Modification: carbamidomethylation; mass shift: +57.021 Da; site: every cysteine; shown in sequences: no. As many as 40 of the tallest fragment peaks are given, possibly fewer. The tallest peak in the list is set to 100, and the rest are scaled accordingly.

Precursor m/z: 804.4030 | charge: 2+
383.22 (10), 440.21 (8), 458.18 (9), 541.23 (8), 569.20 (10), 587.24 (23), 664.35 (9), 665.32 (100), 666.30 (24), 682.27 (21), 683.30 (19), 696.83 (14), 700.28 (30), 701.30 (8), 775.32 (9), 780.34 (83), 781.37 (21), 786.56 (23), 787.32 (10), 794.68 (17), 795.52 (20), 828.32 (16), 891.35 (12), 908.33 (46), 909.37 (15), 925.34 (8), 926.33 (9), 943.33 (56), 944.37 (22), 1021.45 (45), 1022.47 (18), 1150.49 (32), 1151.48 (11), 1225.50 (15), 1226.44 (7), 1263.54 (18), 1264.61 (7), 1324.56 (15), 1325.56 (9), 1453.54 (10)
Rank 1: NTELELQDPGQVEK(+8.01)
Reliability: 99%
Chemical formula: C61[13C]6H110N16[15N]2O27; Calculated monoisotopic mass: 1606.7930 Da; Precursor mass error: -1.0 ppm; Matched intensity: 89%; Backbone bonds with an ion: 10 of 13; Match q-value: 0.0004; From protein: Interferon-induced GTP-binding protein Mx2 (MX2, P20592); Protein positions: 175-188; Organism: Homo sapiens; Stretches of unproven order: N1-T2, P9-Q11
Marked peaks:
- y3, 383.22
- b4-H2O, 440.21
- b4, 458.18
- b5-H2O, 569.20
- b5, 587.24
- y6, 665.32
- y6 M+1, 666.30
- b6-H2O, 682.27
- y12++, 696.83
- b6, 700.28
- b6 M+1, 701.30
- y7, 780.34
- y7 M+1, 781.37
- precursor-H2O++, 795.52
- b7, 828.32
- y8-NH3, 891.35
- y8, 908.33
- y8 M+1, 909.37
- b8-H2O, 925.34
- b8-NH3, 926.33
- b8, 943.33
- b8 M+1, 944.37
- y9, 1021.45
- y9 M+1, 1022.47
- y10, 1150.49
- y10 M+1, 1151.48
- b11, 1225.50
- b11 M+1, 1226.44
- y11, 1263.54
- y11 M+1, 1264.61
- b12, 1324.56
- b12 M+1, 1325.56
- b13, 1453.54

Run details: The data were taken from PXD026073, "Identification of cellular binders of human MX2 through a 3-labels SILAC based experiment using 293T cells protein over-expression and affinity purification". The material is from Homo sapiens. Conditions of this sample: strain: 293T; material: cell lysate; extract: streptavidin affinity purification. enzyme=trypsin. Measured on LTQ Orbitrap Velos. Fragments were measured at unit resolution, so match them within 0.5 m/z.